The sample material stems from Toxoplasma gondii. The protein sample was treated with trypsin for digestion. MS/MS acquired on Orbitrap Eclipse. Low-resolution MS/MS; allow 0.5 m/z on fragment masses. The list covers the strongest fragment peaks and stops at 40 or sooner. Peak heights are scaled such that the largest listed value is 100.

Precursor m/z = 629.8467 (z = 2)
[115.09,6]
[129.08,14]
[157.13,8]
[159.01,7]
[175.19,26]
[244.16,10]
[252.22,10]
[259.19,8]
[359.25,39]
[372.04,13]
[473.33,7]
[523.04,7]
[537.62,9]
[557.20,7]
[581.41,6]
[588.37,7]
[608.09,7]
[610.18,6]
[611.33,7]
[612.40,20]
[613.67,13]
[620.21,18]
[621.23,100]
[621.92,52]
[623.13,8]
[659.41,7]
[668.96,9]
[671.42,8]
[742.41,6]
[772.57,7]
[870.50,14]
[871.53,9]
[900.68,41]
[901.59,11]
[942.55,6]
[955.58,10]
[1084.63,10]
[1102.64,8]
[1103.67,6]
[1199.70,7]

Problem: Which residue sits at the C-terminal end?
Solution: R (arginine).

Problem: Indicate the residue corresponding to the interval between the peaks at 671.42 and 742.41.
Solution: The gap comes to 70.99. The residue that fits is alanine (A), residue mass 71.04.

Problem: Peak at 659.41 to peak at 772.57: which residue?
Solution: Subtraction gives 113.16, which matches the residue mass of leucine or isoleucine (L/I) (113.08).

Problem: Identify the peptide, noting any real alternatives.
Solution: RSDQLAAQITR
Conf.: 0.99

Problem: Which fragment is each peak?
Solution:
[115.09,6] [?]
[129.08,14] [a1]
[157.13,8] [y1-H2O]
[159.01,7] [?]
[175.19,26] [y1]
[244.16,10] [b2]
[252.22,10] [?]
[259.19,8] [y2-NH3]
[359.25,39] [b3]
[372.04,13] [b7++]
[473.33,7] [?]
[523.04,7] [?]
[537.62,9] [?]
[557.20,7] [?]
[581.41,6] [?]
[588.37,7] [y5]
[608.09,7] [?]
[610.18,6] [?]
[611.33,7] [?]
[612.40,20] [?]
[613.67,13] [?]
[620.21,18] [?]
[621.23,100] [p-H2O++]
[621.92,52] [?]
[623.13,8] [?]
[659.41,7] [y6]
[668.96,9] [?]
[671.42,8] [b6]
[742.41,6] [b7]
[772.57,7] [y7]
[870.50,14] [b8]
[871.53,9] [b8 M+1]
[900.68,41] [y8]
[901.59,11] [y8 M+1]
[942.55,6] [?]
[955.58,10] [a9]
[1084.63,10] [b10]
[1102.64,8] [y10]
[1103.67,6] [y10 M+1]
[1199.70,7] [?]

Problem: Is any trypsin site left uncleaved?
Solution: 1 missed, following R1.

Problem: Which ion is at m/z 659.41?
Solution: m/z 659.41 corresponds to y6, i.e. the last 6 residues (AAQITR), charge 1+.